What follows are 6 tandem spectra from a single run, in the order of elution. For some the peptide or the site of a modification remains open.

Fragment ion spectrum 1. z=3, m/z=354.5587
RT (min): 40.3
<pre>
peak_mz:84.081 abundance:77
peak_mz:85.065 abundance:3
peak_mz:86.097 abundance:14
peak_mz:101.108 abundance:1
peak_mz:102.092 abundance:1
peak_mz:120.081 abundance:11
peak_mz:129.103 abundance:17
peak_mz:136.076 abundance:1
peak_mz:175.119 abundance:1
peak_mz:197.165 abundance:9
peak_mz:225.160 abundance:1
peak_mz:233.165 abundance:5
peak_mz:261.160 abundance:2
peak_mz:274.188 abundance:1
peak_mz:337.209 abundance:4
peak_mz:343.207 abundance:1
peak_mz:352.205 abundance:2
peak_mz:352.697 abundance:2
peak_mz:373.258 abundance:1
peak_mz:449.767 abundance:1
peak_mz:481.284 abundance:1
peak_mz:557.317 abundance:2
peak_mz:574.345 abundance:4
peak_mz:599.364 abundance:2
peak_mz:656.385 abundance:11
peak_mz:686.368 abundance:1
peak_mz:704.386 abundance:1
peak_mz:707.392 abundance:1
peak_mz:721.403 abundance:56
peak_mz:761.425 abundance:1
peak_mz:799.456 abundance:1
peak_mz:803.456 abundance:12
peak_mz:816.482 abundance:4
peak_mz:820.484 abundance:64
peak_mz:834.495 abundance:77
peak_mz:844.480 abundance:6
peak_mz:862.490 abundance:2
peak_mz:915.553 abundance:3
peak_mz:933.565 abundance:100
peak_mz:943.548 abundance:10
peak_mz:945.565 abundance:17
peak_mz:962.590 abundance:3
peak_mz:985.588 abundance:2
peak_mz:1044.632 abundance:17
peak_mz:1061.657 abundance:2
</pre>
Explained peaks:
274.19,y2 +RV
373.26,y3 +V
337.21,y6^2+ +GSR
820.48,y7 +F
933.57,y8 +I
599.36,y5-NH3
656.39,y6-NH3
803.46,y7-NH3
915.55,y8-H2O
225.16,b2-NH3
101.11,a1
1061.66,p
233.17,int(IF-CO)
261.16,int(IF)
84.08,K-NH3 immonium
86.10,L/I immonium
120.08,F immonium
Proposed peptide: KIFGSRVRV [confident]
Chemical formula: C48H84N16O11; Explained intensity: 56%; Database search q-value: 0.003; Protein's organism: Homo sapiens; Precursor neutral mass: 1060.654 Da

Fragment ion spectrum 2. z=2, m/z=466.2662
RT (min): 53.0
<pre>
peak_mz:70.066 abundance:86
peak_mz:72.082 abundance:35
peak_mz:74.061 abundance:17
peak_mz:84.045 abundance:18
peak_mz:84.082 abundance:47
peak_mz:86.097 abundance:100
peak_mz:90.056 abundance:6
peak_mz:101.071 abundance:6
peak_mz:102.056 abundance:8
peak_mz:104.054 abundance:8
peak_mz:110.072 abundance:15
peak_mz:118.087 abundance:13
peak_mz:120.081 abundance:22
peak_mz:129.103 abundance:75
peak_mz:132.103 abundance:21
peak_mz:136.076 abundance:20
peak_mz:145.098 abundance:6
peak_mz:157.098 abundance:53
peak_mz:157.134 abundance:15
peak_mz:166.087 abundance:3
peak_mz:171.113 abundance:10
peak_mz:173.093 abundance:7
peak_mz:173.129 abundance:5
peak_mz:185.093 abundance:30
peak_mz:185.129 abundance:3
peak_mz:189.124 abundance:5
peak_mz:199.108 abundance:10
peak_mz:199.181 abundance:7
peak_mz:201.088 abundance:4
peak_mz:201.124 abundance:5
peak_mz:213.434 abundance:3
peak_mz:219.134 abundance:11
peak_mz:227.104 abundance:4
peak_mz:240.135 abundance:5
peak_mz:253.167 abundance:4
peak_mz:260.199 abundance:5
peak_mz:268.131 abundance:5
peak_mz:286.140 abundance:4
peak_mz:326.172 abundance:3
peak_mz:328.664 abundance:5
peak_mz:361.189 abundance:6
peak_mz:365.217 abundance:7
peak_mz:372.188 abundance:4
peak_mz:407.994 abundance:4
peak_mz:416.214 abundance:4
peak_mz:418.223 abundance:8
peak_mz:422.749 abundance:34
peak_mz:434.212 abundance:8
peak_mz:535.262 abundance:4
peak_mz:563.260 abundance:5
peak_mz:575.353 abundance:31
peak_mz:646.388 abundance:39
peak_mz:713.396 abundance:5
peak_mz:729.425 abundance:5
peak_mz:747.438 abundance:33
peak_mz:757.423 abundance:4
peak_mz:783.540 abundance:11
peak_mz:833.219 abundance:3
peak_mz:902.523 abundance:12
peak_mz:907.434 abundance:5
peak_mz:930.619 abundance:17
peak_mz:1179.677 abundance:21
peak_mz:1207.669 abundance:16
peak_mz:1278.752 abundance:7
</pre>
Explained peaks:
132.10,y1 +L
219.13,y2 +S
575.35,y5 +SRI
646.39,y6 +A
747.44,y7 +T
422.75,y8^2+ +P
185.09,b2 +SP
286.14,b3 +T
713.40,b7
201.12,y2-H2O
729.43,y7-H2O
365.22,y7-H2O^2+
268.13,b3-H2O
157.10,a2
145.10,int(TA-CO)
171.11,int(PT-CO)
173.09,int(TA)
199.11,int(PT)
70.07,P immonium
74.06,T immonium
86.10,L/I immonium
Proposed peptide: SPTASRISL [confident]
Chemical formula: C39H70N12O14; Explained intensity: 52%; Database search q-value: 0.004; Protein's organism: Homo sapiens; Precursor neutral mass: 930.518 Da

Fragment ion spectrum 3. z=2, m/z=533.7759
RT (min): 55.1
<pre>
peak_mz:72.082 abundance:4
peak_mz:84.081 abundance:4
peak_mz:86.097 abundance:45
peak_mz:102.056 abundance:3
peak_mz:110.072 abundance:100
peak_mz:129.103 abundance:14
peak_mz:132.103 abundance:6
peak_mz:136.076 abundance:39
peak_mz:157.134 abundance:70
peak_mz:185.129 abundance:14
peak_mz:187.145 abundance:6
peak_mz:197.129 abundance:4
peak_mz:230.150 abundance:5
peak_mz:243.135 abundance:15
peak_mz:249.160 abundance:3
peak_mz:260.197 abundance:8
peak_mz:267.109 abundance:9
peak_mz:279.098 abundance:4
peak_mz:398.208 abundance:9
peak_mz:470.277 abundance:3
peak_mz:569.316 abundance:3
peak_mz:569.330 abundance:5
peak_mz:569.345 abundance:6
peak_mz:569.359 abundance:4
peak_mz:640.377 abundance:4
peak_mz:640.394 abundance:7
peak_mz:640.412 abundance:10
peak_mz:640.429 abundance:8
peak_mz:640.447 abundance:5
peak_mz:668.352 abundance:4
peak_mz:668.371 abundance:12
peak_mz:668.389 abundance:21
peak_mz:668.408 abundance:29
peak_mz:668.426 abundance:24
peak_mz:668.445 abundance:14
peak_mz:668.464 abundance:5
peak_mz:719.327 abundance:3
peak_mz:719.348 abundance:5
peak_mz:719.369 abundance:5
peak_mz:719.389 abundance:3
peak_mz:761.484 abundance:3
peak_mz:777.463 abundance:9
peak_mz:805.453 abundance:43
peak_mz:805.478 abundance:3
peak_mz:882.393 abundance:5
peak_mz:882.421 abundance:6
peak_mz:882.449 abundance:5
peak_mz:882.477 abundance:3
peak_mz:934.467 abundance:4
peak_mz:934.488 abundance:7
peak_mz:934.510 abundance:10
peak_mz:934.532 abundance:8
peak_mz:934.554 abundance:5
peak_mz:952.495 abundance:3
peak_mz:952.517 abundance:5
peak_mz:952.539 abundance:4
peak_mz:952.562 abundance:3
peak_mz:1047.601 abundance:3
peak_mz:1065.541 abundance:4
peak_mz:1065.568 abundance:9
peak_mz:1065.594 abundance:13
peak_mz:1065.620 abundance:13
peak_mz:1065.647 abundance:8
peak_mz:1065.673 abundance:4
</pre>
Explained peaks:
132.10,y1 +L
260.20,y2 +K
719.35,y6
882.42,y7 +Y
185.13,b2 +AL
157.13,a2
84.08,K-NH3 immonium
86.10,L/I immonium
102.06,E immonium
136.08,Y immonium
Proposed peptide: ALYDENTKL [doubtful]
Precursor neutral mass: 1065.537 Da

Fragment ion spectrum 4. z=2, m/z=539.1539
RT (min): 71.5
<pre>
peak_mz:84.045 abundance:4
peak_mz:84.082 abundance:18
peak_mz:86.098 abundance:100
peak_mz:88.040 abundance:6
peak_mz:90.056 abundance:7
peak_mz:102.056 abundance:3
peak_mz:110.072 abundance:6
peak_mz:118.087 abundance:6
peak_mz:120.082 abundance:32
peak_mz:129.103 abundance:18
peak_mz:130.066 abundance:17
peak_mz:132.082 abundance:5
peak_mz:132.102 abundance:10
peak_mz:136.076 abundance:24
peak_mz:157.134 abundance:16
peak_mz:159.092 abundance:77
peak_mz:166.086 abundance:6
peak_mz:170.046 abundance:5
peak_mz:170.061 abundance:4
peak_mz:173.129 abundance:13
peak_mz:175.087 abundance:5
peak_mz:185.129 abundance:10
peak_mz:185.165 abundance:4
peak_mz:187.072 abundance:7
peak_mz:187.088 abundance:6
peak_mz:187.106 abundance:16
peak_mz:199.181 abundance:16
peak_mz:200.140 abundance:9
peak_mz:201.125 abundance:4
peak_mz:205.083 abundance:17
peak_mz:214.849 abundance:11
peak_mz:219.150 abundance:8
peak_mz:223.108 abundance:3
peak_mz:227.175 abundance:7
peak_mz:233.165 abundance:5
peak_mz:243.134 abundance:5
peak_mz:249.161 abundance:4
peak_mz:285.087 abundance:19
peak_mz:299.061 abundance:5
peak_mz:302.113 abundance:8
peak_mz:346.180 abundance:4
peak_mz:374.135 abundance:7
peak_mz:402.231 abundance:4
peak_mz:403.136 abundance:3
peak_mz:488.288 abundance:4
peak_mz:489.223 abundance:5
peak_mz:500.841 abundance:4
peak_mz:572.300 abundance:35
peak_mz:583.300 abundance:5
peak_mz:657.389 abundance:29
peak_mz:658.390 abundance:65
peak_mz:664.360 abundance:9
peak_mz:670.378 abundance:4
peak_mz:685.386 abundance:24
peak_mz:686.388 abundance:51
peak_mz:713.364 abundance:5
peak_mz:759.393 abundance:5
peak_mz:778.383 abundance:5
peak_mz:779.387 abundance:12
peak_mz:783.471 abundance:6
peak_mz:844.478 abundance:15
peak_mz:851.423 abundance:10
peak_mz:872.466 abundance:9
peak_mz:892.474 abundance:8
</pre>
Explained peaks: -
Proposed peptide: none found
Precursor neutral mass: 1076.293 Da

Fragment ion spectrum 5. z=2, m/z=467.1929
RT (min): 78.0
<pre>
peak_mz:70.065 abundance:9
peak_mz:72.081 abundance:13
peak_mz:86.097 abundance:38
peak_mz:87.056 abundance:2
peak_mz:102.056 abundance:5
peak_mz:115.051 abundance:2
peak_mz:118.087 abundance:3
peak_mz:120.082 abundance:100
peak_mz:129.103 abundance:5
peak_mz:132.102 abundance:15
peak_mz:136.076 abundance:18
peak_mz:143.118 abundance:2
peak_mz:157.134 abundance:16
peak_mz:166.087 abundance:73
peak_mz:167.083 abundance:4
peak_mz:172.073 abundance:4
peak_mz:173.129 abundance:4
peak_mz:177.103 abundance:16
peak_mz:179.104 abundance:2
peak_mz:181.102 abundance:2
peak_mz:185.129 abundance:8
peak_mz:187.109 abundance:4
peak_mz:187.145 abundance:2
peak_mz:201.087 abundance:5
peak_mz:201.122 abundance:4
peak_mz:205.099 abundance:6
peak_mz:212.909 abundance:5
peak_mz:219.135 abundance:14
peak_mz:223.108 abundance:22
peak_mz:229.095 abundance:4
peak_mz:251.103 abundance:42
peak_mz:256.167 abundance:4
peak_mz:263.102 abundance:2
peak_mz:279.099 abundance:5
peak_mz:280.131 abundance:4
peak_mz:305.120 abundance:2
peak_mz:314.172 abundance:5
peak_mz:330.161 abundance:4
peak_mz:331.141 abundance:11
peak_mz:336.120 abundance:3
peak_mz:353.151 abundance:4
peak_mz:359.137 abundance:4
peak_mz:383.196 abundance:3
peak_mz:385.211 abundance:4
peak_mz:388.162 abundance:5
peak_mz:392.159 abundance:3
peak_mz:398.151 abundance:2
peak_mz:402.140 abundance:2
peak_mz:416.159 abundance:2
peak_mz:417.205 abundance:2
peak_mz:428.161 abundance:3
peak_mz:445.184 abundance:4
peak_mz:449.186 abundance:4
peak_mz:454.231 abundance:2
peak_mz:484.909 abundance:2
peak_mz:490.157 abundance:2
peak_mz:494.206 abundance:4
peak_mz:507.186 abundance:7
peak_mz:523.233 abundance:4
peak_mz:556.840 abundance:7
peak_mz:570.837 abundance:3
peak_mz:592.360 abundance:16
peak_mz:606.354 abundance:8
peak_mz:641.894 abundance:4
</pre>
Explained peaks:
166.09,y1 +F
223.11,y2 +G
280.13,y3 +G
279.10,b2 +DY
336.12,b3 +G
507.19,b5 +NG
205.10,y2-H2O
490.16,b5-NH3
251.10,a2
115.05,int(GG)
172.07,int(GN)
229.10,int(GNG)
392.16,int(YGNG)
87.06,N immonium
120.08,F immonium
136.08,Y immonium
Proposed peptide: DYGNGFGGF [fairly confident]
Chemical formula: C43H52N10O14; Explained intensity: 50%; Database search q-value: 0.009; Protein's organism: Homo sapiens; Precursor neutral mass: 932.371 Da

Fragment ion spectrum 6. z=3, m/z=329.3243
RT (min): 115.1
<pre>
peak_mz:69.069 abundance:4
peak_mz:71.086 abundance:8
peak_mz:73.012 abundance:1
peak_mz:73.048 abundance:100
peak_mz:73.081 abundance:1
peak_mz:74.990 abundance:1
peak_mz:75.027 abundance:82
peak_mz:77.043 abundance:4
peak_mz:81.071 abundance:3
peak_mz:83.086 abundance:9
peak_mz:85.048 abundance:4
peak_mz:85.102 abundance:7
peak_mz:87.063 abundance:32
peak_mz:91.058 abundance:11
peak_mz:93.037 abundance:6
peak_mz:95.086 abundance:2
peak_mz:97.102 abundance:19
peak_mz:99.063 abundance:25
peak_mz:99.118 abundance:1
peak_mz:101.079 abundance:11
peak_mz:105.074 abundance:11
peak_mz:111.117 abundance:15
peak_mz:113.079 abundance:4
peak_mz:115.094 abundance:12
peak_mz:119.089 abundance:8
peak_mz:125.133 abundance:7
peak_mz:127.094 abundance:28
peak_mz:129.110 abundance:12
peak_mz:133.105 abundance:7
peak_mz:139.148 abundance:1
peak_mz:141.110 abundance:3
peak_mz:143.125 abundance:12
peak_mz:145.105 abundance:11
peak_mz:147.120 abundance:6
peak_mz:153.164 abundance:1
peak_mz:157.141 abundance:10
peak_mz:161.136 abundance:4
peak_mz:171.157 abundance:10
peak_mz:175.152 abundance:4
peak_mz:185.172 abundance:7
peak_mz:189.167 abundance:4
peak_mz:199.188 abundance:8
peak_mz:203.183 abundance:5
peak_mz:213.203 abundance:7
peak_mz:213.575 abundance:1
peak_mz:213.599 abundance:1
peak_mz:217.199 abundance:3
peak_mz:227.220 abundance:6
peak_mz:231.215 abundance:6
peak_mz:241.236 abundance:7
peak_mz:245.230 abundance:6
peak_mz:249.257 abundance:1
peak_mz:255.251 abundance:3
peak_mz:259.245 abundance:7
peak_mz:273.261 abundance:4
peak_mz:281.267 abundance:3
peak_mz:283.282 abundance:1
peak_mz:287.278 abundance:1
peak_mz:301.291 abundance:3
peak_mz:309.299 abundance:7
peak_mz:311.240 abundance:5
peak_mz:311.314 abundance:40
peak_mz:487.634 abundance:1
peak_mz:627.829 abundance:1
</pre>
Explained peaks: -
Proposed peptide: unassigned
Precursor neutral mass: 984.951 Da

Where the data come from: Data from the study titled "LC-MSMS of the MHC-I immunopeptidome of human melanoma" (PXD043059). This one is from Homo sapiens. Conditions of this sample: extract: MHC class I immunoprecipitated peptides. These peptides were analyzed without prior protease digestion. Mass spectrometer used: orbitrap.